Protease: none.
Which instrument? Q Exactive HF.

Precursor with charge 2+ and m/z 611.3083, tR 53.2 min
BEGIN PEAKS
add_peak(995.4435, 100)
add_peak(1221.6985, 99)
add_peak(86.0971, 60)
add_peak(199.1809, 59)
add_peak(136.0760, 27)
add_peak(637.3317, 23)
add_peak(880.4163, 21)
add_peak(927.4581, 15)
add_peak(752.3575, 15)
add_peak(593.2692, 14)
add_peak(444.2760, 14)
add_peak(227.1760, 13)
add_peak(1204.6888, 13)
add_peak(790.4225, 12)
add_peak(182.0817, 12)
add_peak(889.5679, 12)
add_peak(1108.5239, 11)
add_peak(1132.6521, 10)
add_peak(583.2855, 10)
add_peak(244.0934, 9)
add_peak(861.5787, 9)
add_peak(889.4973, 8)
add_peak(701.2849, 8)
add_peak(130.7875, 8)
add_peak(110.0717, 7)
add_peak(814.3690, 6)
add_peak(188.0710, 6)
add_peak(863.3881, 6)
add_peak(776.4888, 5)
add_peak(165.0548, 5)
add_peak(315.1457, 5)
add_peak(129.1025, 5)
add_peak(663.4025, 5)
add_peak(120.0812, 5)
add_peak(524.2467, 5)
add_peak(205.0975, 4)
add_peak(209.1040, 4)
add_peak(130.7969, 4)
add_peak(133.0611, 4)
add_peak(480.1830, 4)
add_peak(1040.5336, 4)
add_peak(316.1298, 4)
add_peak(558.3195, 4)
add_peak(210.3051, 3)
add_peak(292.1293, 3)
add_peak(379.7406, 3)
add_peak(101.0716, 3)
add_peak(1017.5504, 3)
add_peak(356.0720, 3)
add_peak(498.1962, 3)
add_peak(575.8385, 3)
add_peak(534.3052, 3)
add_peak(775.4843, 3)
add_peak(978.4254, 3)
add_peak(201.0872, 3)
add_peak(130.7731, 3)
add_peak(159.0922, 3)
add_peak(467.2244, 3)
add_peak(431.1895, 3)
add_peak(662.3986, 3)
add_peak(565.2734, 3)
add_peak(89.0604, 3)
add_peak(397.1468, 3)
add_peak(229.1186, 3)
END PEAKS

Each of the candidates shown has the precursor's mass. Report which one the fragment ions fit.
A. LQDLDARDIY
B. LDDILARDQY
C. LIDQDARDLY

C, sequence LIDQDARDLY.

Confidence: 99%
Labelled peaks: Imm-L/I at 86.0971; Imm-Q at 101.0716; Imm-Y at 136.0760; y1 at 182.0817; a2 at 199.1809; b2 at 227.1760; int. ID at 229.1186; int. DQ at 244.0934; y5 at 637.3317; y6 at 752.3575; y7-NH3 at 863.3881; y7 at 880.4163; b8 at 927.4581; y8-NH3 at 978.4254; y8 at 995.4435; b9 at 1040.5336; y9 at 1108.5239